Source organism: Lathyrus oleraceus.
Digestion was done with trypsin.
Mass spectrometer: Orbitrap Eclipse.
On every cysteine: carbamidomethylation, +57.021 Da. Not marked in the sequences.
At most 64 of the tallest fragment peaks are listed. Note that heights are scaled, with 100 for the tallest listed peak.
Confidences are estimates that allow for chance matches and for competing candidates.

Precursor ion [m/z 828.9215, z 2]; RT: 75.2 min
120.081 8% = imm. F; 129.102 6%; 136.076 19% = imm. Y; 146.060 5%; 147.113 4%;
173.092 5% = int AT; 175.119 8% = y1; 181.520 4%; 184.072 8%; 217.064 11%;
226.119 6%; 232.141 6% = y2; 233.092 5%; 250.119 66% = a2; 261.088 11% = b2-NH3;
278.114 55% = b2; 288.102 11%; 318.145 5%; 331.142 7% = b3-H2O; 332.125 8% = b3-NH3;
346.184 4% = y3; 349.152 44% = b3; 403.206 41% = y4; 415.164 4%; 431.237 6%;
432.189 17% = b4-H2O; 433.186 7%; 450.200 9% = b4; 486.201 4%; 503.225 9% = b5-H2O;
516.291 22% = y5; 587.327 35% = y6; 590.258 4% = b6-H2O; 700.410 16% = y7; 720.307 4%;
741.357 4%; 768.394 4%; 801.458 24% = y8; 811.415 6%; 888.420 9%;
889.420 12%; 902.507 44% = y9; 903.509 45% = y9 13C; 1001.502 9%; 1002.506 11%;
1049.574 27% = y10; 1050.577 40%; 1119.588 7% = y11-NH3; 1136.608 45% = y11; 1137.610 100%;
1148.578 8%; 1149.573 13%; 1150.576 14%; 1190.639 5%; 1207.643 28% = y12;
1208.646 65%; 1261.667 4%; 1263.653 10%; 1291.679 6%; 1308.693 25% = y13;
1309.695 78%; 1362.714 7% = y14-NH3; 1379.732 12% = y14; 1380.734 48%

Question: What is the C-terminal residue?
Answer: The residue is arginine (R).

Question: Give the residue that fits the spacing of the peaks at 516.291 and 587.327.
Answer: Delta = 71.036; match: alanine (A) (residue mass 71.037).

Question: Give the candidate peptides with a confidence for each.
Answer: NYATASFTTLAIGNGR
Conf.: near certain
Not ruled out: nothing close

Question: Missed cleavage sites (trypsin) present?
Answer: None were missed.

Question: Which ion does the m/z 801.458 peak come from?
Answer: The m/z 801.458 peak is y8, meaning the last 8 residues (TLAIGNGR), charge 1+.